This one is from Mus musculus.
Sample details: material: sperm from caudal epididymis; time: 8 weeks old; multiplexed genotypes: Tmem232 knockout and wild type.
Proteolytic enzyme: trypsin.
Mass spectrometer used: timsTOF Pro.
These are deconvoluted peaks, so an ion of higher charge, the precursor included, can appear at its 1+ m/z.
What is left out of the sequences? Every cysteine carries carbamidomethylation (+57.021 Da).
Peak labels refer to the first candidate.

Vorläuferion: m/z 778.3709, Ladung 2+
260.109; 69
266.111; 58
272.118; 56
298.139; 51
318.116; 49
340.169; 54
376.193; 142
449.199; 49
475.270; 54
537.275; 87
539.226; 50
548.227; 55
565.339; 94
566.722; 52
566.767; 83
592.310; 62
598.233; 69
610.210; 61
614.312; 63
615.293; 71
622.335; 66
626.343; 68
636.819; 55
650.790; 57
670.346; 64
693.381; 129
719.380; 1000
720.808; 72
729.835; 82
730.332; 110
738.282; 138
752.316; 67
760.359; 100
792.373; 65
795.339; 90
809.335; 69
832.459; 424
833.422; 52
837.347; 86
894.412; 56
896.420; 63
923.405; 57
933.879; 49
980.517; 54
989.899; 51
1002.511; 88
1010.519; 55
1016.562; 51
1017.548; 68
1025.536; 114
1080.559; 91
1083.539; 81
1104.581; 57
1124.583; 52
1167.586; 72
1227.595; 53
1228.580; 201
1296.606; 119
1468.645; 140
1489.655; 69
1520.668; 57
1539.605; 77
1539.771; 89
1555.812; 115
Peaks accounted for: b2 = 260.109, y3 = 376.193, y4 = 475.270, y5 = 622.335, y6 = 719.380, y7 = 832.459, b7 = 837.347, y9 = 1080.559, y10 = 1167.586, y11 = 1296.606
Peptide: VCESTM(ox)LPFVSNR (confident, 99%)
PTMs: oxidation on M6
Elemental formula: C65H106N18O22S2
Intensity explained: 35%
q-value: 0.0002
Source protein: Tektin-3 (Tekt3, Q6X6Z7)
Order not fixed by the main ion series: V1-C2, T5-M6, S11-R13